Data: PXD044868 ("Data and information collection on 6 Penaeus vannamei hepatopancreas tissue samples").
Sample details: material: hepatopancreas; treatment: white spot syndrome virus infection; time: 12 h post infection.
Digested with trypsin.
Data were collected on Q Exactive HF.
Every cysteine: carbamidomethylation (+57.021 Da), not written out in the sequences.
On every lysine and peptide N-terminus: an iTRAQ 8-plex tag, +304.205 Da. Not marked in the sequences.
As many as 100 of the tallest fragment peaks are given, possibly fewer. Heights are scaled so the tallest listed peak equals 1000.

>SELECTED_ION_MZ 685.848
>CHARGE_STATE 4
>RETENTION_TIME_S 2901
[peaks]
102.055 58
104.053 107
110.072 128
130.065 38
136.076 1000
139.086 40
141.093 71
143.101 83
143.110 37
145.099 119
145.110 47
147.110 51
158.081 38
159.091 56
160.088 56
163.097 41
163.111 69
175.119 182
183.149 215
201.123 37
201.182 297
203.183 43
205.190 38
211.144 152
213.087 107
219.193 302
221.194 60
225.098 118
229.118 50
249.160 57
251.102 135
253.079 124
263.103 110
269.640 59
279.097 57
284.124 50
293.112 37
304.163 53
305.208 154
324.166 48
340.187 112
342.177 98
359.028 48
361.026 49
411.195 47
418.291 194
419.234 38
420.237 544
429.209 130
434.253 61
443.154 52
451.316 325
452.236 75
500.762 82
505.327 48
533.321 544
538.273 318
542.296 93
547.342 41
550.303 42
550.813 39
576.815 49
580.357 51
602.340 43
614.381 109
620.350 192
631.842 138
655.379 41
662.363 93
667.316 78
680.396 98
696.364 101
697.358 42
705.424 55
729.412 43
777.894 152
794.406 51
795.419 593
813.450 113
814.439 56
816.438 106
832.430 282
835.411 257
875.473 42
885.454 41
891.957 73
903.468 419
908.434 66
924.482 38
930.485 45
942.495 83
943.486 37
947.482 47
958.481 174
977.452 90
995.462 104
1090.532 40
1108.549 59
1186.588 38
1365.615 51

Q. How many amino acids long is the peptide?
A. 16 residues.

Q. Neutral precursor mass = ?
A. 2739.363 Da, i.e. (m/z − 1.00728) × 4.

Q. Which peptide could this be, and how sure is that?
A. DIFDYIDYEYKEPHER
Probability: 0.99
Other candidates: none found

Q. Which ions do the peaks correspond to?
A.
imm(Y) 136.076
b4 795.419
b1 420.237
b2 533.321
y4 538.273
y10++ 835.411
y1 175.119
b5 958.481
y9++ 777.894
y7++ 631.842
imm(H) 110.072
y8++ 696.364
b3 680.396
y5 667.316
y11++ 891.957
y4++ 269.640
imm(E) 102.055
y2 304.163
a2 505.327
a5 930.485
y6++ 550.303
b7 1186.588

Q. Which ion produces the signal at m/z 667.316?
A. Ion y5 is the peak at m/z 667.316: the last 5 residues (EPHER), charge 1+.